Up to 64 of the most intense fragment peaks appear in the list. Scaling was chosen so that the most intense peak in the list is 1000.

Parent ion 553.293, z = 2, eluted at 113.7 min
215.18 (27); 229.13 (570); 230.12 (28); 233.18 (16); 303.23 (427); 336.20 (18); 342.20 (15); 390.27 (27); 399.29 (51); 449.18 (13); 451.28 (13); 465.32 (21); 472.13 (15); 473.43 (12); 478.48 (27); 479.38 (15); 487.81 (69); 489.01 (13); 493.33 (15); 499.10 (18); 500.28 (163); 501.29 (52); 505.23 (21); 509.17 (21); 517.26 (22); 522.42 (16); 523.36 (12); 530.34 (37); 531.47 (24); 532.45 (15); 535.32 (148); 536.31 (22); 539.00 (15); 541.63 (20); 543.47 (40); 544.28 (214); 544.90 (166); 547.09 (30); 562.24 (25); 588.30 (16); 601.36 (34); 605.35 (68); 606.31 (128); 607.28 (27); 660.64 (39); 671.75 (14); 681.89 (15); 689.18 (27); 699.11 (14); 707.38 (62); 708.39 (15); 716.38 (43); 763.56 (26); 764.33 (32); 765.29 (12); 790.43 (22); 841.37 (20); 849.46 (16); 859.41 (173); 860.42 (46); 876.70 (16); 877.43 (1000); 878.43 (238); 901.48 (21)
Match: IFEDTTGLPL
How sure: firm, 99%
Lower-ranked matches: none close
Elemental formula: C51H80N10O17
Backbone bonds with an ion: 6 of 9
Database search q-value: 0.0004
Species: Homo sapiens
Neutral mass: 1104.571 Da
Residues whose order the peaks leave open: I1-E3, P9-L10
Ion assignments: 877.43 (b8), 229.13 (y2), 878.43 (b8 iso1), 544.28 (p-H2O(2+)), 859.41 (b8-H2O), 500.28 (y5), 606.31 (b5), 707.38 (b6), 501.29 (y5 iso1), 399.29 (y4), 860.42 (b8-H2O iso1), 716.38 (y7), 601.36 (y6), 764.33 (b7), 607.28 (b5 iso1), 390.27 (b3), 505.23 (b4), 708.39 (b6 iso1), 765.29 (b7 iso1)

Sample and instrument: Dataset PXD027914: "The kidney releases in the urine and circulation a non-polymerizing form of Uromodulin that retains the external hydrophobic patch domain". In terms of species, the sample is from Homo sapiens. The sample: method: Orbitrap Fusion Lumos, chymotrypsin digest, CID. Protease for the digest: chymotrypsin. MS/MS fragmentation: CID. The fragment scans are low resolution (about ±0.5 m/z).